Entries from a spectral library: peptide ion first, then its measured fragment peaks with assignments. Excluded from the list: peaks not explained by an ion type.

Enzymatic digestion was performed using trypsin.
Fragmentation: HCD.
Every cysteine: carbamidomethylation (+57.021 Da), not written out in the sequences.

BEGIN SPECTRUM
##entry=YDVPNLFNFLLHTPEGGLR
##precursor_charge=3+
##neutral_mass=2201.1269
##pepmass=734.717
peak_mz;Rel. Int.;Annotation
175.119;8;y1
212.103;47;internal PN
251.102;35;a2
262.120;11;internal FN
279.097;100;b2
325.187;28;internal PNL
375.202;15;internal NLF
402.245;17;y4
409.190;6;internal FNF
424.723;9;y8-H2O++
472.256;6;internal PNLF
608.997;7;y16+++
609.336;9;y16+++ isotope
628.341;68;y6
729.389;46;y7
750.899;15;y13++
751.406;18;y13++ isotope
807.448;12;y14++
807.947;14;y14++ isotope
848.437;13;y8-H2O
866.446;62;y8
904.481;16;y16-NH3++
912.991;41;y16++
913.494;55;y16++ isotope
979.528;40;y9
1092.614;22;y10
1239.685;13;y11
1353.725;18;y12
1500.791;9;y13
1501.791;10;y13 isotope
END SPECTRUM
Certainty: 99%

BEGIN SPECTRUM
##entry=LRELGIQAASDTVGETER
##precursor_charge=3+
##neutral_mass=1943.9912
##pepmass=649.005
peak_mz;Rel. Int.;Annotation
175.119;14;y1
201.123;10;internal TV
286.140;11;internal VGE
405.747;10;b7++
441.262;12;b8++
569.342;35;b5
591.273;100;y5
682.425;41;b6
690.343;62;y6
791.396;41;y7
810.481;40;b7
881.527;31;b8
906.415;23;y8
975.434;10;y9-H2O
993.447;55;y9
1064.489;23;y10
1154.623;14;b11
END SPECTRUM
Certainty: 99%

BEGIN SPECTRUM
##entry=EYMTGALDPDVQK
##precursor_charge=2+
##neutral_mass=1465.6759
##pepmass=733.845
peak_mz;Rel. Int.;Annotation
147.113;13;y1
213.087;6;internal DP
228.134;12;internal VQ
257.160;7;y2-H2O
258.144;6;y2-NH3
265.118;57;a2
275.104;7;b2-H2O
275.171;12;y2
293.112;38;b2
374.240;8;y3
406.142;5;b3-H2O
564.212;6;b5-H2O
586.319;100;y5
701.345;15;y6
814.429;19;y7
885.475;21;y8
942.492;36;y9
1043.537;33;y10
1174.578;15;y11
END SPECTRUM
Certainty: 99%

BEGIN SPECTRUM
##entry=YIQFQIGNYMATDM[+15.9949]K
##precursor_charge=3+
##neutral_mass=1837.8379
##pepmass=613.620
peak_mz;Rel. Int.;Annotation
147.112;19;y1
230.150;35;y2-CH4SO
242.150;17;internal IQ
249.160;94;a2
276.135;41;y2-H2O
277.157;26;b2
294.148;65;y2
335.135;17;internal GNY
345.177;17;y3-CH4SO
404.193;30;internal QFQ
405.213;71;b3
409.175;18;y3
446.221;31;y4-CH4SO
510.221;42;y4
517.261;79;y5-CH4SO
552.282;21;b4
563.257;23;y5-H2O
581.259;100;y5
648.299;40;y6-CH4SO
680.338;35;b5
712.299;56;y6
1046.441;17;y9
END SPECTRUM
Certainty: 99%